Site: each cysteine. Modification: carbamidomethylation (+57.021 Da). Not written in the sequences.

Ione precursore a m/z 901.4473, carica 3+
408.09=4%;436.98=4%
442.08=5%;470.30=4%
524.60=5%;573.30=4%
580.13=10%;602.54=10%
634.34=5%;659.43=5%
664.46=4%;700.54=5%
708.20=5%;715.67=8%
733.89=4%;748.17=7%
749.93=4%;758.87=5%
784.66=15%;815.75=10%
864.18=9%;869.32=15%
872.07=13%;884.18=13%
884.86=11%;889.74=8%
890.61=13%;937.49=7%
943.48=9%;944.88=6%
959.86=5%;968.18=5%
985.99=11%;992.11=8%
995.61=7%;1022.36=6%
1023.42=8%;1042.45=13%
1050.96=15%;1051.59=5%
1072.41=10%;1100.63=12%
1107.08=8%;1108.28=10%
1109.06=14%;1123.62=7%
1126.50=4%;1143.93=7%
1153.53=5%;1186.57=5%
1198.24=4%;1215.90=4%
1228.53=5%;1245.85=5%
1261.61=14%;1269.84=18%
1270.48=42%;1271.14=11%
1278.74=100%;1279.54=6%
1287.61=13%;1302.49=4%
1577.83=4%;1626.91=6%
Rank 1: QEDKDDLDVTE[+14.0157]LTNEDLLDQLVK
Conf.: fair, 70%
Alternative assignments: QE[+14.0157]DKDDLDVTELTNEDLLDQLVK (speculative, 5%); none of these (speculative, 25%)
The fragments leave the site open.
Fragment matches for the first candidate:
1278.74 b22 2+
1270.48 b22-NH3 2+ or y11-NH3
1269.84 b22-H2O 2+
1050.96 b18 2+
1042.45 b18-NH3 2+ or b18-H2O 2+
1287.61 y11 or y22 2+
602.54 y5
580.13 b10 2+
1072.41 y9
815.75 b14 2+ or y21 3+
1108.28 b19 2+
943.48 y8
715.67 y6
1186.57 y10
708.20 b12 2+
758.87 b13 2+
749.93 b13-H2O 2+
470.30 y4-NH3
1302.49 b11

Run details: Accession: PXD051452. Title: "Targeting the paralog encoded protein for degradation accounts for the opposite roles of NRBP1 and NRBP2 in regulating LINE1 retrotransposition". Species sampled: Homo sapiens. CHAPS lysis, anti-NRBP1/2 or IgG immunoprecipitation on Protein G Dynabeads, 4–12% Bis-Tris gel, in-gel trypsin digestion; nanoLC C18 on LTQ Orbitrap XL (TOP5) or Orbitrap Elite (TOP25), data-dependent acquisition. Conditions of this sample: strain: MCF-7; material: cells; extract: immunoprecipitate, in-gel trypsin digest. The digestion used trypsin. Fragment masses are of low resolution, good to about 0.5 m/z.